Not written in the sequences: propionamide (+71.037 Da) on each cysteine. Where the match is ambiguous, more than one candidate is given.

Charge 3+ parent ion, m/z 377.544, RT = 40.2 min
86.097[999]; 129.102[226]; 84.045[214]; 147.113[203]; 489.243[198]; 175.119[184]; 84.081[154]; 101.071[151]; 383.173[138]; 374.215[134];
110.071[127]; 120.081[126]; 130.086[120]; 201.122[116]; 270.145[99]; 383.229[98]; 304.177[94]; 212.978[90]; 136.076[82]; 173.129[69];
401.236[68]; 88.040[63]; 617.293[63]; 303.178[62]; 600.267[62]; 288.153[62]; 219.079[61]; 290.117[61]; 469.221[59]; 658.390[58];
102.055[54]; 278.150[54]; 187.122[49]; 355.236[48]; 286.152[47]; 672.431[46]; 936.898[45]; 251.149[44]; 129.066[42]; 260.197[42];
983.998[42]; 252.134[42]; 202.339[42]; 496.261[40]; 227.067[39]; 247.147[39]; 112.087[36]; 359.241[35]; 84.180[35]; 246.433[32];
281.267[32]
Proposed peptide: ISSLLQDAQR
Chance of being right: 99%
Modifications: none | Formula: C47H83N15O17 | Explained intensity: 53% | Bond coverage: 8 of 9 | Species: Bos taurus | Observed mass: 1129.610 Da | Residues the ladder does not order: I1-S2
Peak annotations: 84.045 (imm. Q-NH3), 86.097 (imm. L/I), 88.040 (imm. D), 101.071 (imm. Q), 112.087 (imm. R-NH3), 173.129 (a2+), 175.119 (y1+), 201.122 (b2+), 270.145 (b3-H2O+), 286.152 (y2-NH3+), 288.153 (b3+), 303.178 (y2+), 374.215 (y3+), 383.229 (b4-H2O+), 401.236 (b4+), 489.243 (y4+), 600.267 (y5-NH3+), 617.293 (y5+)

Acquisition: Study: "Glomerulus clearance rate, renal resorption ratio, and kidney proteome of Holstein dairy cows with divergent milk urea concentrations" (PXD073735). The sample was obtained from Bos taurus. The peptides result from digestion with trypsin. Recorded on Q Exactive HF.